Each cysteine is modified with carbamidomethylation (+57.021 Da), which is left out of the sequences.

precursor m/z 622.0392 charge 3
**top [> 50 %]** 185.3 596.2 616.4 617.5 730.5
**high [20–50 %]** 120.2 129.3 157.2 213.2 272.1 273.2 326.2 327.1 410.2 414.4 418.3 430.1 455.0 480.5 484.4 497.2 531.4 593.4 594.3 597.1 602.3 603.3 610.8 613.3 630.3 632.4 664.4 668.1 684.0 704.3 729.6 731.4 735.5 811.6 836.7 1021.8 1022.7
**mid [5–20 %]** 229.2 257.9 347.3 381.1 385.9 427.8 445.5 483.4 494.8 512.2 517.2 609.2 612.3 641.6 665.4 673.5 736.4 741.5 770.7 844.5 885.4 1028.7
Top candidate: ILREIEGPLIGAALAATR
Confidence in the match: 0.99
Modifications: none
Intensity explained: 33%
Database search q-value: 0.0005
Residues whose order the peaks leave open: I1-R3, I5-G7, A16-R18
Matched peaks:
157.2,y(1)-H2O
347.3,y(3)
418.3,y(4)
455.0,b(8)^2
484.4,a(4)
512.2,b(4)
531.4,y(5)
596.2,b(11)^2
602.3,y(6)
616.4,parent-H2O^3
673.5,y(7)
730.5,y(8)
731.4,y(8)+i
741.5,y(15)^2
811.6,b(7)
836.7,b(17)-H2O^2
1021.8,b(9)

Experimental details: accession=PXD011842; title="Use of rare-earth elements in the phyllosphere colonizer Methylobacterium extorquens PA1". Species of origin: Methylorubrum extorquens PA1. Experimental condition: strain: PA1; material: bacterial cells; setting: in planta (Arabidopsis thaliana phyllosphere). The proteins were cleaved with trypsin. Fragmentation was carried out by HCD, with Orbitrap Fusion as the instrument. The fragment scans are low resolution (about ±0.5 m/z).